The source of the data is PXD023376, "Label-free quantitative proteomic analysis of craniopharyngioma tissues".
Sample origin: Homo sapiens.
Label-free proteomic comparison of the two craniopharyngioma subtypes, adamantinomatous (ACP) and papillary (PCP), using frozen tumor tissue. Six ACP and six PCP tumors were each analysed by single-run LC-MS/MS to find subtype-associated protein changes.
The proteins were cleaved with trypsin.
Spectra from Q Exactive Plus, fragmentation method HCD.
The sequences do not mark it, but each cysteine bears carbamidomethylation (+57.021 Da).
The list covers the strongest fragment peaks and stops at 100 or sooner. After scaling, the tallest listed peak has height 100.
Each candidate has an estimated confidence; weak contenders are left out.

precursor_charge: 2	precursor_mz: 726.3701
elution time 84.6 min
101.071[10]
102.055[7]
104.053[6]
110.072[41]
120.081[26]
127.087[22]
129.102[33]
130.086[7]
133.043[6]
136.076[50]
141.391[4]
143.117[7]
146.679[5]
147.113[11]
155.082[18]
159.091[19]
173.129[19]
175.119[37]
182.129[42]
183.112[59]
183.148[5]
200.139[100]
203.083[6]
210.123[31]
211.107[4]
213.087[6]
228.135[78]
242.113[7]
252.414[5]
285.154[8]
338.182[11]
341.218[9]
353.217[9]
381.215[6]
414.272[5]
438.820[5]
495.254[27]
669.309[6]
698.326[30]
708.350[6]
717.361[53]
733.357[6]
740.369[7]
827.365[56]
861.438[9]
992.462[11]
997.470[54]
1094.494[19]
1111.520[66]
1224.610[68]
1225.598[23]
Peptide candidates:
1) QVINGIESCLYR, near certain, 99%
Calculated monoisotopic mass: 1450.7238 Da
Explained intensity: 62%
Cleavages seen: 7 of 11
Assignments: a1 101.071 | E immonium 102.055 | C(cam) immonium 133.043 | Y immonium 136.076 | y1 175.119 | a2 200.139 | b2-H2O 210.123 | b2-NH3 211.107 | b2 228.135 | int. ING 285.154 | y2 338.182 | b3 341.218 | b5-NH3 495.254 | y5 698.326 | p-H2O++ 717.361 | y6 827.365 | y8 997.470 | y9-NH3 1094.494 | y9 1111.520 | y10 1224.610